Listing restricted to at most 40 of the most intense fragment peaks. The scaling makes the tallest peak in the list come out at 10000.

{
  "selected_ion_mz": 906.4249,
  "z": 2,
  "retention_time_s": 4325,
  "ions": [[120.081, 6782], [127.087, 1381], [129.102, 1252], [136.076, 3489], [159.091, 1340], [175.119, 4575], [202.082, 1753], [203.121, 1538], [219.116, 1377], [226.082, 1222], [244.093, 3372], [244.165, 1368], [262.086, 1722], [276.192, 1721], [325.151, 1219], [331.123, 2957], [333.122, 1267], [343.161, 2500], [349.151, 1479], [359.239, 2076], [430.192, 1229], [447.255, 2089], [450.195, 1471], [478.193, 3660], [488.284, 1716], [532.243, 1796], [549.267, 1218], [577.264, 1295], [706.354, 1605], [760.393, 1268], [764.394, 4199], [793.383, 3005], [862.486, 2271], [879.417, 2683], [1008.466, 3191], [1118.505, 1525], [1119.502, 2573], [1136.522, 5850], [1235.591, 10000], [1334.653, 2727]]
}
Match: FSNEVVQEDFEEALR
How sure: near certain
Modifications: none | Intensity explained: 70% | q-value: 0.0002 | Protein match: DNA replication licensing factor MCM7 (MCM7, F2TZZ7) | Protein's organism: Salpingoeca rosetta | Stretches of unproven order: F1-N3, F10-E11, A13-L14
Labelled peaks: 175.12 -> y1, 359.24 -> y3, 488.28 -> y4, 764.39 -> y6, 879.42 -> y7, 1008.47 -> y8, 1136.52 -> y9, 1235.59 -> y10, 1334.65 -> y11, 349.15 -> b3, 478.19 -> b4, 577.26 -> b5, 1118.51 -> y9-H2O, 1119.50 -> y9-NH3, 549.27 -> a5, 202.08 -> int. SN, 226.08 -> int. NE-H2O, 244.09 -> int. NE, 325.15 -> int. NEV-H2O, 331.12 -> int. SNE, 343.16 -> int. NEV, 430.19 -> int. SNEV, 120.08 -> immonium F

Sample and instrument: Digestion: trypsin.